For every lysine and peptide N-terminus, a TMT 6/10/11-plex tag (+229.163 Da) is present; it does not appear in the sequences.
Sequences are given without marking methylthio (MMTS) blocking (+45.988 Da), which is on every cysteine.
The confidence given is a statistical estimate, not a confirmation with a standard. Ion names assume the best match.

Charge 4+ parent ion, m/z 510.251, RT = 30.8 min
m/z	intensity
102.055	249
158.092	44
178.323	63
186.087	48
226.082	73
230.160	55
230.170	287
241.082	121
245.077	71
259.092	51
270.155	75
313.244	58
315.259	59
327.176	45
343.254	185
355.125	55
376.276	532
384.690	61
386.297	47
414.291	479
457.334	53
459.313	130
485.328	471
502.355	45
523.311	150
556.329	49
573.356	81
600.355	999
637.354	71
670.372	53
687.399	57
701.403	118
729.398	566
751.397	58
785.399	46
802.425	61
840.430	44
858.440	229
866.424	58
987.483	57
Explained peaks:
102.055,immonium E
158.092,internal-NA-CO
186.087,internal-NA
230.170,tag ion
241.082,internal-EE-H2O
245.077,internal-DE
259.092,internal-EE
315.259,a(1)
343.254,b(1)
376.276,y(1)
386.297,a(2)
414.291,b(2)
457.334,a(3)
459.313,y(2)-CH4SO
485.328,b(3)
523.311,y(2)
573.356,y(3)-CH4SO
600.355,b(4)
637.354,y(3)
687.399,y(4)-CH4SO
701.403,a(5)
729.398,b(5)
751.397,y(4)
802.425,y(5)-CH4SO
840.430,b(6)-H2O
858.440,b(6)
866.424,y(5)
987.483,b(7)
Sequence: LAADEEENADNNM[Oxidation]K
Match confidence: confident
Also possible: none in contention
Modifications: oxidation on M13
Calculated monoisotopic mass: 2036.9726 Da
Explained intensity: 89%
Protein: Transferrin receptor protein 1 (Tfrc, Q62351)
Organism: Mus musculus
Measured neutral mass: 2036.975 Da

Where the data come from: Species of origin: Mus musculus. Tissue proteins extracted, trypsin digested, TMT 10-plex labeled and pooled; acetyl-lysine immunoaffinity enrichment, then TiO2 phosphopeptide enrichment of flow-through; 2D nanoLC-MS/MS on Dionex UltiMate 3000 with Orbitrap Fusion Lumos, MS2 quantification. Sample details: strain: C57BL/6J; material: quadriceps muscle; extract: TiO2 phosphopeptide enrichment (acetyl-lysine flow-through); sex: male; mixed groups: young, aged, aged + Corylin, pooled reference. Digestion enzyme: trypsin. Recorded on Orbitrap Fusion Lumos.